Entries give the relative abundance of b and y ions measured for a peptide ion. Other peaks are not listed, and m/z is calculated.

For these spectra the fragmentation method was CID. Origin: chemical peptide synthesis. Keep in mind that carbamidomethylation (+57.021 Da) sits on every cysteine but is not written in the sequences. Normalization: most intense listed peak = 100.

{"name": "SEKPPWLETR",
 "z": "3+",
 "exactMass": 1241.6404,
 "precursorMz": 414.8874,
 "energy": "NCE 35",
 "peak_list": [[138.587,0.1,"y2 2+"],[173.092,0.1,"b3 2+"],[175.119,2.2,"y1"],[203.108,0.6,"y3 2+"],[217.082,27.4,"b2"],[221.618,0.1,"b4 2+"],[259.650,19.7,"y4 2+"],[270.145,2.0,"b5 2+"],[276.167,18.7,"y2"],[345.177,1.6,"b3"],[352.690,1.0,"y5 2+"],[363.184,34.3,"b6 2+"],[401.216,2.5,"y6 2+"],[405.209,87.0,"y3"],[419.727,0.8,"b7 2+"],[442.230,1.7,"b4"],[449.743,19.5,"y7 2+"],[484.248,5.5,"b8 2+"],[513.790,100.0,"y8 2+"],[518.293,56.5,"y4"],[539.282,4.5,"b5"],[578.311,9.8,"y9 2+"],[704.373,3.9,"y5"],[725.362,21.4,"b6"],[801.425,0.8,"y6"],[838.446,1.5,"b7"],[898.478,0.8,"y7"],[967.488,0.1,"b8"]]}

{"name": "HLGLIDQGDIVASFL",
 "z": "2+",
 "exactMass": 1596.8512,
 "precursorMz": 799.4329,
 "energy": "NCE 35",
 "peak_list": [[251.150,0.2,"b2"],[279.170,4.9,"y2"],[308.172,0.3,"b3"],[366.202,3.1,"y3"],[389.216,0.5,"b7 2+"],[421.256,0.7,"b4"],[437.239,4.2,"y4"],[475.241,0.1,"b9 2+"],[531.783,0.7,"b10 2+"],[534.340,3.6,"b5"],[536.308,4.6,"y5"],[581.317,2.6,"b11 2+"],[616.835,3.8,"b12 2+"],[649.367,4.7,"b6"],[649.392,4.7,"y6"],[660.351,10.9,"b13 2+"],[733.886,100.0,"b14 2+"],[764.419,1.6,"y7"],[777.425,11.4,"b7"],[821.440,0.9,"y8"],[834.447,1.9,"b8"],[949.474,3.8,"b9"],[949.499,3.8,"y9"],[1062.558,8.6,"b10"],[1064.526,5.2,"y10"],[1161.626,21.1,"b11"],[1177.610,0.8,"y11"],[1232.663,12.3,"b12"],[1290.694,0.3,"y12"],[1319.695,12.9,"b13"],[1347.715,0.2,"y13"],[1460.800,0.1,"y14"],[1466.764,0.7,"b14"]]}

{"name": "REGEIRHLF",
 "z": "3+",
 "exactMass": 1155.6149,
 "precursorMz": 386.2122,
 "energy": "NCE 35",
 "peak_list": [[166.086,15.7,"y1"],[172.090,0.1,"b3 2+"],[279.170,11.6,"y2"],[286.151,1.4,"b2"],[293.153,0.2,"b5 2+"],[343.211,75.3,"y5 2+"],[371.204,21.9,"b6 2+"],[439.733,100.0,"b7 2+"],[472.215,37.6,"b4"],[496.275,97.2,"b8 2+"],[500.764,0.4,"y8 2+"],[572.330,1.7,"y4"],[585.299,0.7,"b5"],[685.414,0.3,"y5"],[741.400,3.1,"b6"],[814.457,0.1,"y6"],[871.478,0.2,"y7"],[878.459,0.1,"b7"],[1000.521,0.1,"y8"]]}

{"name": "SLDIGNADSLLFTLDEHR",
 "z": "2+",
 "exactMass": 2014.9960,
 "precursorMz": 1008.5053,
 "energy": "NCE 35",
 "peak_list": [[312.178,9.2,"y2"],[316.150,5.7,"b3"],[429.234,2.3,"b4"],[441.220,21.3,"y3"],[486.256,2.3,"b5"],[556.247,22.2,"y4"],[572.311,1.4,"y9 2+"],[600.299,5.2,"b6"],[615.828,2.1,"y10 2+"],[669.331,21.1,"y5"],[671.336,6.9,"b7"],[673.341,2.5,"y11 2+"],[765.881,7.6,"y13 2+"],[770.379,72.5,"y6"],[786.363,14.4,"b8"],[794.392,27.9,"y14 2+"],[850.934,75.8,"y15 2+"],[873.395,18.2,"b9"],[908.447,40.9,"y16 2+"],[917.448,100.0,"y7"],[921.449,2.3,"b17 2+"],[986.479,17.8,"b10"],[1030.532,62.7,"y8"],[1099.563,10.6,"b11"],[1143.616,24.8,"y9"],[1230.648,64.9,"y10"],[1246.631,14.1,"b12"],[1345.675,51.0,"y11"],[1347.679,6.8,"b13"],[1416.712,27.6,"y12"],[1460.763,3.1,"b14"],[1530.755,13.3,"y13"],[1575.790,7.0,"b15"],[1587.776,32.3,"y14"],[1700.860,1.1,"y15"],[1704.833,1.3,"b16"],[1815.887,1.2,"y16"],[1841.892,8.1,"b17"],[1928.971,0.2,"y17"]]}

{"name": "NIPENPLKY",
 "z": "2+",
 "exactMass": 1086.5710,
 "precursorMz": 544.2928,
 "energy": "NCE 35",
 "peak_list": [[182.081,2.6,"y1"],[228.134,22.6,"b2"],[260.660,0.1,"y4 2+"],[310.176,1.7,"y2"],[317.682,0.1,"y5 2+"],[325.187,0.3,"b3"],[382.203,0.1,"y6 2+"],[423.260,0.1,"y3"],[430.729,26.8,"y7 2+"],[453.756,3.7,"b8 2+"],[454.230,1.1,"b4"],[487.271,0.9,"y8 2+"],[520.313,1.2,"y4"],[568.273,1.0,"b5"],[634.356,0.7,"y5"],[665.325,0.2,"b6"],[763.398,0.4,"y6"],[778.409,4.5,"b7"],[860.451,100.0,"y7"],[906.504,6.5,"b8"],[973.535,0.6,"y8"]]}

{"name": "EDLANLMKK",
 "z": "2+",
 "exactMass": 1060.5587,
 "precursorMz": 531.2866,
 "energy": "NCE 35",
 "peak_list": [[245.077,11.1,"b2"],[260.170,4.9,"y4 2+"],[275.208,9.5,"y2"],[317.191,2.1,"y5 2+"],[352.710,7.2,"y6 2+"],[358.161,6.6,"b3"],[406.248,16.0,"y3"],[409.252,100.0,"y7 2+"],[429.198,4.3,"b4"],[458.234,7.3,"b8 2+"],[466.765,28.2,"y8 2+"],[519.332,26.0,"y4"],[543.241,7.2,"b5"],[633.375,35.6,"y5"],[656.325,8.0,"b6"],[704.412,43.3,"y6"],[787.365,7.2,"b7"],[817.496,24.5,"y7"],[915.460,13.7,"b8"],[932.523,6.9,"y8"]]}

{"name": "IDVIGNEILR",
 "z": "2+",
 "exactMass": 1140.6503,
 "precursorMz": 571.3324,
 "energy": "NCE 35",
 "peak_list": [[175.119,2.7,"y1"],[229.118,9.1,"b2"],[288.203,7.8,"y2"],[328.187,33.7,"b3"],[351.201,0.2,"y6 2+"],[401.287,6.8,"y3"],[407.743,1.8,"y7 2+"],[441.271,18.1,"b4"],[457.277,24.5,"y8 2+"],[498.292,4.9,"b5"],[514.790,2.1,"y9 2+"],[530.330,5.1,"y4"],[612.335,1.5,"b6"],[644.373,11.8,"y5"],[701.394,100.0,"y6"],[741.378,2.3,"b7"],[814.478,44.3,"y7"],[854.462,3.8,"b8"],[913.547,16.0,"y8"],[967.546,5.0,"b9"],[1028.573,3.8,"y9"]]}

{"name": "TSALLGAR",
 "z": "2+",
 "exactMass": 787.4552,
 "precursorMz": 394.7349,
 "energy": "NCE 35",
 "peak_list": [[175.119,4.8,"y1"],[189.087,28.7,"b2"],[208.634,0.1,"y4 2+"],[246.156,8.3,"y2"],[260.124,16.7,"b3"],[265.176,1.5,"y5 2+"],[300.695,6.5,"y6 2+"],[303.178,100.0,"y3"],[344.211,2.4,"y7 2+"],[373.208,42.7,"b4"],[416.262,69.4,"y4"],[486.292,54.4,"b5"],[529.346,40.8,"y5"],[543.314,4.3,"b6"],[600.383,90.9,"y6"],[614.351,2.1,"b7"],[687.415,4.3,"y7"]]}